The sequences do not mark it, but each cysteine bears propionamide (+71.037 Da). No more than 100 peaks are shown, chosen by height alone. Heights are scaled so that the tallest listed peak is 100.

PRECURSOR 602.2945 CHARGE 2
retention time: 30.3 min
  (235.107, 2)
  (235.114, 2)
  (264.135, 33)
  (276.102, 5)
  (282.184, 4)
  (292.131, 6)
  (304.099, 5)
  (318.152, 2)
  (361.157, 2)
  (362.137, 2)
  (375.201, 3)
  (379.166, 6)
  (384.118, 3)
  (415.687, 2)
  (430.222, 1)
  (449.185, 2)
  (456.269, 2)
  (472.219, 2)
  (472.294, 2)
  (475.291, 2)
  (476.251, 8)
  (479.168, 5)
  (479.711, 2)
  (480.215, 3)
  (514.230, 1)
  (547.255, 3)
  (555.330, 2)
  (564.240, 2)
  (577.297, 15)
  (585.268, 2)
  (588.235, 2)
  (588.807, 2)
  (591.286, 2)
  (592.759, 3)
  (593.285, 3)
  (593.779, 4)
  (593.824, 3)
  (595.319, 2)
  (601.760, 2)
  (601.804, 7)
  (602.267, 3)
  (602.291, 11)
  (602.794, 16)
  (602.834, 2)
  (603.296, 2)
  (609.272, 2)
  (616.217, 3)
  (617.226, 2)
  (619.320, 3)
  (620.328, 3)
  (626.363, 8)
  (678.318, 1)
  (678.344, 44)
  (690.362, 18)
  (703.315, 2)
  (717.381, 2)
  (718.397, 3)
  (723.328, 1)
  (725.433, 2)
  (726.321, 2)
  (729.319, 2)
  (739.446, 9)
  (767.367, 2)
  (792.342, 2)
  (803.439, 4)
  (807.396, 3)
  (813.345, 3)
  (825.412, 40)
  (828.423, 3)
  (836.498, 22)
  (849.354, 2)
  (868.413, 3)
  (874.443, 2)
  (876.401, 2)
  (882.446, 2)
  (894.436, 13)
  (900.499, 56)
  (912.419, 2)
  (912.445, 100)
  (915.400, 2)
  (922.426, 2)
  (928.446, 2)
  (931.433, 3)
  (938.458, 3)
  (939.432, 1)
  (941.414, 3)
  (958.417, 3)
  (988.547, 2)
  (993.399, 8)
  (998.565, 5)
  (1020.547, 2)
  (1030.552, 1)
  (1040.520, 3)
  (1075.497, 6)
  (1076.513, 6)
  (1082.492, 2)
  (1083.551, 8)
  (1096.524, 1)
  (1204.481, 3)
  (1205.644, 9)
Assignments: 472.294 is y4 | 619.320 is y5 | 690.362 is y6 | 803.439 is y7 | 900.499 is y8 | 304.099 is b2 | 514.230 is b4 | 585.268 is b5 | 626.363 is y6-CH4SO | 739.446 is y7-CH4SO | 836.498 is y8-CH4SO | 276.102 is a2 | 593.285 is p-H2O++ | 593.779 is p-NH3++
Ranking:
* CEPIAM[+15.9949]TVPR 0.95
PTMs: oxidation on M6
Elemental formula: C50H86N14O16S2
Share of listed intensity explained: 22%
Cleavages seen: 5 of 9
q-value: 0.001
Protein match: Coronin-1A (CORO1A, P31146)
Location: 345-354

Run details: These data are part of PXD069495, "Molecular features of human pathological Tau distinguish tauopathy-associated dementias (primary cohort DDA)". The sample derives from Homo sapiens. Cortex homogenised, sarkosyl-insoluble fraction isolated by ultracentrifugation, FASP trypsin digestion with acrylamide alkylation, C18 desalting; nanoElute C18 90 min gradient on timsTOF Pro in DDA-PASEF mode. Sample details: material: cerebral cortex; clinical group: Alzheimer disease; extract: sarkosyl-insoluble fraction. The protease used was trypsin. Acquired on timsTOF Pro.